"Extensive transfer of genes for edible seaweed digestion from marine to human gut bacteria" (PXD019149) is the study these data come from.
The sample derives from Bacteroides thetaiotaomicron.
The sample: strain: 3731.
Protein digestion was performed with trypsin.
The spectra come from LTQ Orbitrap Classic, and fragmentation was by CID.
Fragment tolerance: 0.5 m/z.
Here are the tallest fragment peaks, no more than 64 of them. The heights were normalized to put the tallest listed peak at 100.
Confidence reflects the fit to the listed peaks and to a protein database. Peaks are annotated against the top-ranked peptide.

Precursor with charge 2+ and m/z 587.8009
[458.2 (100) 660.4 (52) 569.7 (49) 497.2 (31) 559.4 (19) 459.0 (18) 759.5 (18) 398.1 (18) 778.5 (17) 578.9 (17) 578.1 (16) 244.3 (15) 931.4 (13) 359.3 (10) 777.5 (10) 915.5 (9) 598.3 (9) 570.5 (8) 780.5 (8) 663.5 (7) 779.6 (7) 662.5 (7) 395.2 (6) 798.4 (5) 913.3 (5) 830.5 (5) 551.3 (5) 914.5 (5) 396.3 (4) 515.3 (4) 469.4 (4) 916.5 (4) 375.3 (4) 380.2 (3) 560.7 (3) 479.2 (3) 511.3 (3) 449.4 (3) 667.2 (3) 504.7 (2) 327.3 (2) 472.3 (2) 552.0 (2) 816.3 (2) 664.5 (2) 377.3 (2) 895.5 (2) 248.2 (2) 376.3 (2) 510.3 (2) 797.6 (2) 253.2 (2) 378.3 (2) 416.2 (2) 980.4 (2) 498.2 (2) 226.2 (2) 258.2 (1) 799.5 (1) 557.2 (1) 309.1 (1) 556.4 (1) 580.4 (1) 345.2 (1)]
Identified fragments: y_2 or b_2 244.3, b_3-H2O 327.3, y_3 359.3, b_4-H2O 398.1, y_4 472.3, b_5-H2O 497.2, b_5 515.3, y_5 559.4, prec-H2O++ 578.9, b_6-H2O 598.3, y_6 660.4, y_7 759.5, b_8-H2O 798.4, b_8 816.3, y_8 830.5, b_9 or y_9 931.4
Best match: ENTAVTSIDPK
Match confidence: confident, 99%
PTMs: none; Molecular formula: C49H83N13O20; Error: -0.4 ppm; Explained intensity: 39%; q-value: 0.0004; Source protein: DUF5606 domain-containing protein (BatF92_10640, A0A0P0FHM6); Protein positions: 73-83; Neutral mass: 1173.587 Da